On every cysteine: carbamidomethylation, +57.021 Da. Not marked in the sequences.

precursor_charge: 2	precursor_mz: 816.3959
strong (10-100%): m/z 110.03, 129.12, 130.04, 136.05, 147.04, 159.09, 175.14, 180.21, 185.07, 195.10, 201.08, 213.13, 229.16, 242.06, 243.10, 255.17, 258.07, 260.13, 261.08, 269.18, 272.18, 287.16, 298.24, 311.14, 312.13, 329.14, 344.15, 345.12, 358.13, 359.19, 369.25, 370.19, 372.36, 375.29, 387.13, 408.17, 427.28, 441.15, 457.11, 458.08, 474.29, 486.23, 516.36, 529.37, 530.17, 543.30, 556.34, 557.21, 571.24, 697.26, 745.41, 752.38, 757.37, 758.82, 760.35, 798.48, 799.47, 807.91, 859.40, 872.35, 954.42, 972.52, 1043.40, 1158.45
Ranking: {"DRDCLIVGGGDVAER": 0.50, "DRDCLLVGGGDVAER": 0.50}
Measured neutral mass: 1630.777 Da
Annotated peaks for the leading candidate: 175.14 = y1, 255.17 = b2-NH3, 272.18 = b2, 287.16 = y2-NH3, 358.13 = y3-NH3, 369.25 = b3-H2O, 375.29 = y3, 387.13 = b3, 474.29 = y4, 530.17 = b4-NH3, 543.30 = y11²⁺, 745.41 = a6, 758.82 = y14²⁺, 760.35 = y8, 859.40 = y9, 872.35 = b7, 972.52 = y10, 1043.40 = b10, 1158.45 = b11

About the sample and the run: The sample analysed here came from Salmonella phage SPN3US. The sample was digested using trypsin. Source instrument: Orbitrap Fusion Lumos. Low-resolution MS/MS; allow 0.5 m/z on fragment masses.